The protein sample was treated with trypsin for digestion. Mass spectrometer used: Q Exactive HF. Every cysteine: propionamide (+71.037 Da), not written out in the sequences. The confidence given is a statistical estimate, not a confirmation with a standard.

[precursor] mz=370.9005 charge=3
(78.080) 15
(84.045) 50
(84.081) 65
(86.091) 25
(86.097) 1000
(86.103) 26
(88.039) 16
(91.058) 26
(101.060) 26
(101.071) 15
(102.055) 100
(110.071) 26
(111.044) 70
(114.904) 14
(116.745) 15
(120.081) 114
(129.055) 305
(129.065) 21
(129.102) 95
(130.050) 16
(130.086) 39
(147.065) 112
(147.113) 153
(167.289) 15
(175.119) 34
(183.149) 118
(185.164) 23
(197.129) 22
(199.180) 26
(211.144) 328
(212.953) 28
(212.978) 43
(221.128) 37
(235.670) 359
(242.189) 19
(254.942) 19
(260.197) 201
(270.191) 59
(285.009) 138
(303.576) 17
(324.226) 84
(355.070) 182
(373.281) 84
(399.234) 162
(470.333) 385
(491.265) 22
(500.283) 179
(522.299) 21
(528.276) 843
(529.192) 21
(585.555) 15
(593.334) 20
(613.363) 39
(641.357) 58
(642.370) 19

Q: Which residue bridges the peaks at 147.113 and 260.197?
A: A residue mass of 113.084, that of leucine or isoleucine (L/I), matches the observed gap of 113.084.

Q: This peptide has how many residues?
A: 9 residues in total.

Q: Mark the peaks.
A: 147.113: y1 +K; 260.197: y2 +I; 373.281: y3 +L; 470.333: y4 +P; 235.670: y4^2+; 270.191: b2 +RL; 399.234: b3 +E; 528.276: b4 +E; 641.357: b5 +I; 129.102: y1-H2O; 130.086: y1-NH3; 500.283: a4; 613.363: a5; 183.149: int(IP-CO); 211.144: int(IP); 324.226: int(IPL); 84.045: Imm-E-H2O; 84.081: Imm-K-NH3; 86.097: Imm-L/I; 102.055: Imm-E

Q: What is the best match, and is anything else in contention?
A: RLEEIPLIK, probability 99%

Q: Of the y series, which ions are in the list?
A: y1, y2, y3 and y4.